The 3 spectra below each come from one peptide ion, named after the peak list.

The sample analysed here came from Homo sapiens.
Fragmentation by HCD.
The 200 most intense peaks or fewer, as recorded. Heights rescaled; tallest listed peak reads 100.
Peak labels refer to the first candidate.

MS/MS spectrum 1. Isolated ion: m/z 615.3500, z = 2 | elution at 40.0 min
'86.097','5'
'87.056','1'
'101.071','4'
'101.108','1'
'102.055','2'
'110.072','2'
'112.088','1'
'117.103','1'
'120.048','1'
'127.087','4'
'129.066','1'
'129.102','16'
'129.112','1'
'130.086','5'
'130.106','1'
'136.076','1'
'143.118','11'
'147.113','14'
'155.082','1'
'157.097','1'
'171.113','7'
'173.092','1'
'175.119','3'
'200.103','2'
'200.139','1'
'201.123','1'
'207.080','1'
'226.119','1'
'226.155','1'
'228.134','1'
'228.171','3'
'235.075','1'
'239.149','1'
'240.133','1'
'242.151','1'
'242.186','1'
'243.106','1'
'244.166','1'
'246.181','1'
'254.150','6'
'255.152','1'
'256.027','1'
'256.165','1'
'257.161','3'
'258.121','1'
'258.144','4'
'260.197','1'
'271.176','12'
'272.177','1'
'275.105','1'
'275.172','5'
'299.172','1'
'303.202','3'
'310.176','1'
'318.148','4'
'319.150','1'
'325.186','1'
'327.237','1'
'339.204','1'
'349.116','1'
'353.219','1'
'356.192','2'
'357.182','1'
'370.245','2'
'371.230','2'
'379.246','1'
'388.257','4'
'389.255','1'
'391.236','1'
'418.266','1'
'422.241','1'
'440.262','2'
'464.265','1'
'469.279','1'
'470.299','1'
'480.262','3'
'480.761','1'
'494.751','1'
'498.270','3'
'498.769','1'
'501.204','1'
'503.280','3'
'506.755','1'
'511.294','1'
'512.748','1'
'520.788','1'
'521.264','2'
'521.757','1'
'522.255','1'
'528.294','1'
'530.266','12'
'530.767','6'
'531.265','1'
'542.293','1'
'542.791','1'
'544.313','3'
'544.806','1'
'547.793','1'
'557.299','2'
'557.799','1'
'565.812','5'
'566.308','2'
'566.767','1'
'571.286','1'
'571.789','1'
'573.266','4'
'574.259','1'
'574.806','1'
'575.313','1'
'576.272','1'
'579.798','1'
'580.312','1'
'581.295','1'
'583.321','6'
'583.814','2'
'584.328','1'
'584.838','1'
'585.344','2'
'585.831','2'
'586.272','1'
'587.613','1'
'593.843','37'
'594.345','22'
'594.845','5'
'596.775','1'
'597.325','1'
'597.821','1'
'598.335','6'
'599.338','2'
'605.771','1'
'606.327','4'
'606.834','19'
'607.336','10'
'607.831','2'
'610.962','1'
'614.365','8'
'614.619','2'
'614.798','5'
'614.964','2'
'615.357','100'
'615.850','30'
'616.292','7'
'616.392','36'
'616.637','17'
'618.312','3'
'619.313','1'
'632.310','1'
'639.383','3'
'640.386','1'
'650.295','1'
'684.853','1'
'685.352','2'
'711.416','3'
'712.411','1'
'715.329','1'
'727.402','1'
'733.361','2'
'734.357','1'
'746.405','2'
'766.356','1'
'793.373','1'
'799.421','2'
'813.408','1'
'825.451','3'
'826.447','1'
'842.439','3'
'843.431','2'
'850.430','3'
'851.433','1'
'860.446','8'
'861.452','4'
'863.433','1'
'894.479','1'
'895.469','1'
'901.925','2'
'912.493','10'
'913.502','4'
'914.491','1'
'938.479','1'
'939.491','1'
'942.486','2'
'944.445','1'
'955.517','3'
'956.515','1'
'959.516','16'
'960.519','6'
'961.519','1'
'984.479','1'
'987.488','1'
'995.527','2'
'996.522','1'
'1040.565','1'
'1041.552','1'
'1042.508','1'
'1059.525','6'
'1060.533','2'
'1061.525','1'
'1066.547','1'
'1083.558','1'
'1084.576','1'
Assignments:
86.097: immonium L/I
87.056: immonium N
101.071: immonium Q
101.108: immonium K
129.102: y1-18
130.086: y1-17
130.106: y1-18 M+1
147.113: y1
254.150: b2-17
255.152: b2-17 M+1
257.161: y2-18
258.144: y2-17
271.176: b2
272.177: b2 M+1
275.172: y2
353.219: b3-17
370.245: b3
371.230: y3-17
388.257: y3
480.262: y8^2
480.761: y8^2 M+1
503.280: y4
542.293: b9^2
542.791: b9^2 M+1
544.313: y9^2
606.834: p-17^2
607.336: p-17^2 M+1
618.312: y5
619.313: y5 M+1
727.402: b6
746.405: y6
842.439: b7
843.431: y7-17
860.446: y7
861.452: y7 M+1
942.486: y8-17
955.517: b8
956.515: b8 M+1
959.516: y8
960.519: y8 M+1
961.519: y8 M+2
1066.547: b9-17
Match: [Carbamyl]-VKVNKDDIQK (0.95)
Mods: carbamylation on the N-terminus | Elemental formula: C52H92N16O18 | Cleavages seen: 9 of 9 | Order not shown by the fragments: none

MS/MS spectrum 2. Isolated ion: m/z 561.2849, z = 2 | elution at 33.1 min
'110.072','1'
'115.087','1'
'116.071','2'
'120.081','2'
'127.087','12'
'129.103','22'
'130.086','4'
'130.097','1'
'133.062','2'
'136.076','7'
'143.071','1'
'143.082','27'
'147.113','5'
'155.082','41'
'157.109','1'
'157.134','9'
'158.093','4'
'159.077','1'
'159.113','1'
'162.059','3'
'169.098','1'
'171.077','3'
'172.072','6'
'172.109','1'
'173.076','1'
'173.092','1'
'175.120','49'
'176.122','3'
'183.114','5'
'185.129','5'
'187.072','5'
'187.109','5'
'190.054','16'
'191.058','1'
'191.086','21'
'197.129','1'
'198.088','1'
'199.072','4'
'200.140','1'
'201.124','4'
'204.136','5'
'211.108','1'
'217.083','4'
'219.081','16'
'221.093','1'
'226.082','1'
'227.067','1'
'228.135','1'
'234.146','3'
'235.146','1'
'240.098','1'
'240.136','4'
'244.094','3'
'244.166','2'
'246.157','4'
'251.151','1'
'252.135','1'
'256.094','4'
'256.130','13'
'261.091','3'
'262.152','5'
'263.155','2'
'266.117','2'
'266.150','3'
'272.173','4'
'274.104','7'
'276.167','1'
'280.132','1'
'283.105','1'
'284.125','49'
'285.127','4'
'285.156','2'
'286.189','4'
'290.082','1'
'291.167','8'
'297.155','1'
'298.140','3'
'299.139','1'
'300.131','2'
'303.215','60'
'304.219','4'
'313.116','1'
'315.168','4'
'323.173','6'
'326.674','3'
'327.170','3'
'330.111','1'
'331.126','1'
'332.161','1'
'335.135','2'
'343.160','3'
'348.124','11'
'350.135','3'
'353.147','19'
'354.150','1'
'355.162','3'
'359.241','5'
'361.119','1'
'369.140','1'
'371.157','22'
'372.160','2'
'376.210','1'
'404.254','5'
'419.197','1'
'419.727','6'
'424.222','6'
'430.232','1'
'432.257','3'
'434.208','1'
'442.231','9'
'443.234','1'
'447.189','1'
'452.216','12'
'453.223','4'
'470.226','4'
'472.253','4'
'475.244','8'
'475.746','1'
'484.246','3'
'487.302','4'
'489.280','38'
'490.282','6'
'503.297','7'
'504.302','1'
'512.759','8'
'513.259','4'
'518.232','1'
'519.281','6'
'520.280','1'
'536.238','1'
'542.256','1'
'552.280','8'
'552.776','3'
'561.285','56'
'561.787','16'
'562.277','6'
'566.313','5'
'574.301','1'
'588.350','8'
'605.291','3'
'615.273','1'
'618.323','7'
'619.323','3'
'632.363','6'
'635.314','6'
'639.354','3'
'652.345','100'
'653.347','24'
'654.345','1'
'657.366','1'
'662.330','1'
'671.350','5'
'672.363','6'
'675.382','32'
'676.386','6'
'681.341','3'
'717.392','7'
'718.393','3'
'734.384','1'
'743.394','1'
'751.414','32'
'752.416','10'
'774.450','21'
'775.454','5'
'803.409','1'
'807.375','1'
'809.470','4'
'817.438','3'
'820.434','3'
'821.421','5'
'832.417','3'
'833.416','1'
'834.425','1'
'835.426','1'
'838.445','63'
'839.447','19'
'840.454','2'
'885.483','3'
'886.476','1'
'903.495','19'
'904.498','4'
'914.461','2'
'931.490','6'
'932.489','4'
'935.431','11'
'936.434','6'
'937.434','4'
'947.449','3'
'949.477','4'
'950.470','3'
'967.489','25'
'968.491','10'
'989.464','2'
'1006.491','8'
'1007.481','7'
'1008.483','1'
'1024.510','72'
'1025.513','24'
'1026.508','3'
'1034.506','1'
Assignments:
127.087: a2
136.076: immonium Y
155.082: b2
157.109: y1-18
158.093: y1-17
159.077: internal-GE-28
159.113: internal-SV-28
169.098: internal-SV-18
175.120: y1
176.122: y1 M+1
187.072: internal-GE
187.109: internal-SV
199.072: internal-ES-18
217.083: internal-ES
221.093: internal-YG
256.094: internal-GES-18
256.130: a3
266.117: b3-18
274.104: internal-GES
284.125: b3
285.127: b3 M+1
286.189: y2-17
297.155: internal-GEK-18
303.215: y2
304.219: y2 M+1
315.168: internal-GEK
326.674: y5^2
343.160: a4
350.135: internal-YGE
353.147: b4-18
354.150: b4-18 M+1
371.157: b4
372.160: b4 M+1
376.210: y6^2
419.727: y7^2
432.257: y3
442.231: a5
443.234: a5 M+1
452.216: b5-18
453.223: b5-18 M+1
470.226: b5
472.253: y4-17
475.244: y8-18^2
475.746: y8-18^2 M+1
484.246: y8^2
489.280: y4
490.282: y4 M+1
512.759: y9^2
513.259: y9^2 M+1
552.280: p-18^2
561.285: p^2
561.787: p^2 M+1
635.314: y5-17
652.345: y5
653.347: y5 M+1
654.345: y5 M+2
734.384: y6-17
751.414: y6
752.416: y6 M+1
820.434: y7-18
821.421: y7-17
838.445: y7
839.447: y7 M+1
840.454: y7 M+2
947.449: b9
949.477: y8-18
967.489: y8
968.491: y8 M+1
1006.491: y9-18
1007.481: y9-17
1008.483: y9-17 M+1
1024.510: y9
1025.513: y9 M+1
1026.508: y9 M+2
Match: PGESVYGEKR (0.99)
Mods: none | Elemental formula: C48H76N14O17 | Cleavages seen: 9 of 9 | Order not shown by the fragments: none

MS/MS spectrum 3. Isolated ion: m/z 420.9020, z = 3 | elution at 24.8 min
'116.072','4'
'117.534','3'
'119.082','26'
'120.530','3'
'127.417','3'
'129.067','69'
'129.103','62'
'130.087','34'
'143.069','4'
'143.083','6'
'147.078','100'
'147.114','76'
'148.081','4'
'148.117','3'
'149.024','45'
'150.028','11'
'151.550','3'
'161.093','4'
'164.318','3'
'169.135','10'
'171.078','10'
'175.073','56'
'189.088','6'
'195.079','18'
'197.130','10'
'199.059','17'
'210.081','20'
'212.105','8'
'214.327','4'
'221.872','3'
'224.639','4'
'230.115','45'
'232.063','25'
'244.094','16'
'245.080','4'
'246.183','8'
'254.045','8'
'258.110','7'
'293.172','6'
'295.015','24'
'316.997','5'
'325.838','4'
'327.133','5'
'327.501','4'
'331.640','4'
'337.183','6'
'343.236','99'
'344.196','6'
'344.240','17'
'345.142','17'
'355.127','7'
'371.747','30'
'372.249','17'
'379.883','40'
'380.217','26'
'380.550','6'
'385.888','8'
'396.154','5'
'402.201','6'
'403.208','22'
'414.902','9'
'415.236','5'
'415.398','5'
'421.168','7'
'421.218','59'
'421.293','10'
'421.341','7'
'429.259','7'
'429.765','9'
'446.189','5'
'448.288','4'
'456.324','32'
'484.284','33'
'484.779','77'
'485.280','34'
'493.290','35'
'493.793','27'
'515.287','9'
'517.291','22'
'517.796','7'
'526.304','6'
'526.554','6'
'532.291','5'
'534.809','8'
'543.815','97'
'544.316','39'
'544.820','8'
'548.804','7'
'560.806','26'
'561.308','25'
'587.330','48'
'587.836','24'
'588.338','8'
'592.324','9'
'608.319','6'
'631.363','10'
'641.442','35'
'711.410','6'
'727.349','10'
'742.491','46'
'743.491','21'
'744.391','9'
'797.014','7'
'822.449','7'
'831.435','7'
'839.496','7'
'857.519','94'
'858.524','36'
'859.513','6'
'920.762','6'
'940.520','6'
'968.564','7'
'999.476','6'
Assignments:
129.103: y1-18
130.087: y1-17
147.078: a2
147.114: y1
148.081: a2 M+1
148.117: y1 M+1
161.093: internal-ST-28
169.135: internal-PV-28
171.078: internal-ST-18
175.073: b2
189.088: internal-ST
197.130: internal-PV
212.105: internal-TQ-18
230.115: internal-TQ
244.094: internal-QD
246.183: y2
258.110: b3-18
327.133: internal-TQD-18
343.236: y3
344.240: y3 M+1
345.142: internal-TQD
371.747: y7^2
372.249: y7^2 M+1
402.201: internal-DTGK
414.902: p-18^3
415.236: p-18^3 M+1
429.259: y8^2
446.189: internal-TQDT
456.324: y4
484.284: y9-18^2
484.779: y9-17^2
485.280: y9-17^2 M+1
493.290: y9^2
493.793: y9^2 M+1
534.809: y10-18^2
543.815: y10^2
544.316: y10^2 M+1
544.820: y10^2 M+2
587.330: y11^2
587.836: y11^2 M+1
588.338: y11^2 M+2
641.442: y6
742.491: y7
743.491: y7 M+1
839.496: y8-18
857.519: y8
858.524: y8 M+1
Match: SSTQDTGKLPVK (0.99)
Mods: none | Elemental formula: C53H93N15O20 | Cleavages seen: 10 of 11 | Order not shown by the fragments: G7-K8